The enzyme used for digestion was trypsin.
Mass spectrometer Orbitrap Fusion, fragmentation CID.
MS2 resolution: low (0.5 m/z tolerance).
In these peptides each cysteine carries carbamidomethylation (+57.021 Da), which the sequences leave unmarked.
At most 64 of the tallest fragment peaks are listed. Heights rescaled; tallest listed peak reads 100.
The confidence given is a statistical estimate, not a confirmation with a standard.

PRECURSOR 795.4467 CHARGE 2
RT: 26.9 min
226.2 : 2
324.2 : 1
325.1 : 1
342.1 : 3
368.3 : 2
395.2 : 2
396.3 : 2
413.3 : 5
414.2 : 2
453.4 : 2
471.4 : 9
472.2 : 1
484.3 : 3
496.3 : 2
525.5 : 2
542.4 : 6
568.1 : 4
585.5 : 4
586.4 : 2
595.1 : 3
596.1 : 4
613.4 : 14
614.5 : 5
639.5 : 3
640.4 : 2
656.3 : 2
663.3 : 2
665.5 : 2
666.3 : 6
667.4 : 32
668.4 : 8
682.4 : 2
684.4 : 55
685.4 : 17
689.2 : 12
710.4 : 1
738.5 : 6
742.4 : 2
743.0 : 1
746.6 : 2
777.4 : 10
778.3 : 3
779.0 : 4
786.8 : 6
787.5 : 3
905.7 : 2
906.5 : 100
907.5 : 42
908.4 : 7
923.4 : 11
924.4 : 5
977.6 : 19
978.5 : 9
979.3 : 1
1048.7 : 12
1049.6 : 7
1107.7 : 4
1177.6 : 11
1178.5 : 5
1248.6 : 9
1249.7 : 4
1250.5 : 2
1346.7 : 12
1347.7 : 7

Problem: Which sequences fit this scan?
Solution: VNKAEAAPAAPSPAAPK, near certain

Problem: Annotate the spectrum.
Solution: 667.4 (y7+); 738.5 (y8+); 906.5 (y10+); 977.6 (y11+); 1048.7 (y12+); 1177.6 (y13+); 1248.6 (y14+); 689.2 (y15++); 342.1 (b3+); 413.3 (b4+); 542.4 (b5+); 613.4 (b6+); 684.4 (b7+); 923.4 (b10+); 1107.7 (b12+); 1346.7 (b15+); 226.2 (y2-H2O+); 324.2 (b3-H2O+); 395.2 (b4-H2O+); 396.3 (b4-NH3+); 666.3 (b7-H2O+); 585.5 (a6+); 414.2 (b4+ iso1); 614.5 (b6+ iso1); 668.4 (y7+ iso1); 685.4 (b7+ iso1); 907.5 (y10+ iso1); 924.4 (b10+ iso1); 978.5 (y11+ iso1); 1049.6 (y12+ iso1); 1178.5 (y13+ iso1); 1249.7 (y14+ iso1); 1347.7 (b15+ iso1)

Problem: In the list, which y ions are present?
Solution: y7, y8, y10, y11, y12, y13, y14 and y15.

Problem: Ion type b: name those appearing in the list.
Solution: b3, b4, b5, b6, b7, b10, b12 and b15.